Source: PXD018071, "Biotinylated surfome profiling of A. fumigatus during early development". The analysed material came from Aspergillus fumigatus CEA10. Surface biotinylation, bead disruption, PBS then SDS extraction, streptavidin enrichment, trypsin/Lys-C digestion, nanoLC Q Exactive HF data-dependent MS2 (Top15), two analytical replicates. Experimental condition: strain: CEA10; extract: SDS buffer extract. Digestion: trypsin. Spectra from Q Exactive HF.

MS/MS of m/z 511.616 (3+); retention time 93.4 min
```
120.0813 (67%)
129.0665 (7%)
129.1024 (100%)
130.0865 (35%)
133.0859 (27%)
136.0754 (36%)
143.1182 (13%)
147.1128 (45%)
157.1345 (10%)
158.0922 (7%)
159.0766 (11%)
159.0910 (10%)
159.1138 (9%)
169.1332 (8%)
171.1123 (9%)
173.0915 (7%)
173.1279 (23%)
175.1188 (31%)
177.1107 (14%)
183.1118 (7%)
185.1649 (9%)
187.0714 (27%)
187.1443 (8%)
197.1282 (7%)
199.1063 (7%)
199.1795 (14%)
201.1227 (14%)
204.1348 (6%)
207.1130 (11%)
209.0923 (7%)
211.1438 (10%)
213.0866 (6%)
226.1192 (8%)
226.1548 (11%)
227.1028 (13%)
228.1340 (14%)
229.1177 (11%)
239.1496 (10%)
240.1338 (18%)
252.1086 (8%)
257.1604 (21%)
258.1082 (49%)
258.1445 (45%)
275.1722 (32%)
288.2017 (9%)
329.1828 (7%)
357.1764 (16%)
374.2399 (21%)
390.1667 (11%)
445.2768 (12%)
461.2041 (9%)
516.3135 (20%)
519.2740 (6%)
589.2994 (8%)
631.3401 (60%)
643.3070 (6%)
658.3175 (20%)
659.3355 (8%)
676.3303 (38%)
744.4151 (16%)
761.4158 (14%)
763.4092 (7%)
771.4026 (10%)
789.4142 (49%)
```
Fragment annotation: 147.1128 (y1), 275.1722 (y2), 374.2399 (y3), 445.2768 (y4), 516.3135 (y5), 631.3401 (y6), 226.1548 (b2), 589.2994 (b5), 676.3303 (b6), 789.4142 (b7), 129.1024 (y1-H2O), 130.0865 (y1-NH3), 257.1604 (y2-H2O), 258.1445 (y2-NH3), 658.3175 (b6-H2O), 771.4026 (b7-H2O), 761.4158 (a7), 258.1082 (int(DAA)), 357.1764 (int(DAAV)), 390.1667 (int(PEY)), 461.2041 (int(PEYA)), 136.0754 (imm. Y)
Putative peptide: KPEYASLIDAAVQK, confident, 99%
Elemental formula: C69H113N17O22 | Monoisotopic mass: 1531.8246 Da | Explained intensity: 56% | Bonds covered: 10 of 13 | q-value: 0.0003 | Order taken from the database: K1-P2, E3-A5